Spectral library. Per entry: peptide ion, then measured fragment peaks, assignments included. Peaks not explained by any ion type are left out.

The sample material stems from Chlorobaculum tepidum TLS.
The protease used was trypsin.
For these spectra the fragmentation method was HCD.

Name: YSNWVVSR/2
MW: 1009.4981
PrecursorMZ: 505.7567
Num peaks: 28
202.083 71 SN internal
223.107 493 a(2)
233.092 103 b(2)-H2O
245.125 108 y(2)-NH3
251.102 167 b(2)
258.159 54 WV-CO internal
262.151 230 y(2)
273.135 194 NW-CO internal
286.155 45 WV internal
301.130 140 NW internal
343.209 45 y(3)-H2O
344.193 80 y(3)-NH3
347.135 101 b(3)-H2O
361.220 644 y(3)
365.146 86 b(3)
372.195 63 y(6)-NH3++
388.162 42 SNW internal
400.198 78 NWV internal
460.288 999 y(4)
497.243 98 precursor-NH3++
628.357 34 y(5)-H2O
629.341 42 y(5)-NH3
646.367 757 y(5)
743.384 129 y(6)-NH3
760.410 968 y(6)
829.431 127 y(7)-H2O
830.416 238 y(7)-NH3
847.442 947 y(7)
Est. probability: 99%